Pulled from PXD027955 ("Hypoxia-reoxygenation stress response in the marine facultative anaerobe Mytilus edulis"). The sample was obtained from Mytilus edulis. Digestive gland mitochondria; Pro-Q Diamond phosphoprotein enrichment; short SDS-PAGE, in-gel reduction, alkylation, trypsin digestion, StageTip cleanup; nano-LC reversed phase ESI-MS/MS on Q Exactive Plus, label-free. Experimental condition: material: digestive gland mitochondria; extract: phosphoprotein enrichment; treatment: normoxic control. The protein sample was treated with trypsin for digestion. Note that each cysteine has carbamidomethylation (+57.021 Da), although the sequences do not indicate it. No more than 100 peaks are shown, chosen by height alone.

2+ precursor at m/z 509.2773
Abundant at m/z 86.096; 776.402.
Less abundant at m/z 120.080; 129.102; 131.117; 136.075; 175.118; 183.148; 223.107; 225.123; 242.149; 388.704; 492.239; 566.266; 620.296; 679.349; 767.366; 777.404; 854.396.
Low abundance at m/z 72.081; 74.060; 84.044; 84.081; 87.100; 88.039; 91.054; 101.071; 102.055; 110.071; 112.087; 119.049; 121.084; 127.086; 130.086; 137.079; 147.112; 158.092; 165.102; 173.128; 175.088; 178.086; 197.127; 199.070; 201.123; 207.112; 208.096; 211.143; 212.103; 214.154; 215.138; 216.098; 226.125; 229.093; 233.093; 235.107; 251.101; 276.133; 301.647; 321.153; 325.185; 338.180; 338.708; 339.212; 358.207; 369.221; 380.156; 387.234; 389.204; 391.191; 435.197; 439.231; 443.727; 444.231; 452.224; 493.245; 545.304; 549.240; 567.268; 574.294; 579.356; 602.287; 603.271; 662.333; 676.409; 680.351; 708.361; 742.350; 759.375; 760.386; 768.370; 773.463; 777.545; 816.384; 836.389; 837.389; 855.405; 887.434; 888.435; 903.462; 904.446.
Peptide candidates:
1. LQPLNNYR: confident, 99%
Molecular formula: C45H72N14O13; Monoisotopic mass: 1016.5403 Da; Matched intensity: 62%; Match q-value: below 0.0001; Species: Mytilus edulis; Precursor neutral mass: 1016.540 Da; Order not shown by the fragments: L1-Q2
Assigned peaks: 175.118 y1 | 338.180 y2 | 452.224 y3 | 566.266 y4 | 679.349 y5 | 776.402 y6 | 388.704 y6^2 | 242.149 b2 | 158.092 y1-NH3 | 321.153 y2-NH3 | 435.197 y3-NH3 | 549.240 y4-NH3 | 759.375 y6-NH3 | 887.434 y7-NH3 | 225.123 b2-NH3 | 214.154 a2 | 183.148 int. PL-CO | 211.143 int. PL | 229.093 int. NN | 325.185 int. PLN | 439.231 int. PLNN | 602.287 int. PLNNY | 84.044 imm. Q-NH3 | 86.096 imm. L/I | 101.071 imm. Q | 112.087 imm. R-NH3 | 136.075 imm. Y | 87.100 imm. L/I M+1 | 137.079 imm. Y M+1 | 226.125 b2-NH3 M+1 | 389.204 y6^2 M+1 | 567.268 y4 M+1 | 680.351 y5 M+1 | 777.404 y6 M+1 | 888.435 y7-NH3 M+1
Likely interfering peptide: YSFQTTDR, charge 2, m/z 509.24; its peaks: 251.101 b2 | 391.191 y3 | 492.239 y4 | 620.296 y5 | 767.366 y6 | 854.396 y7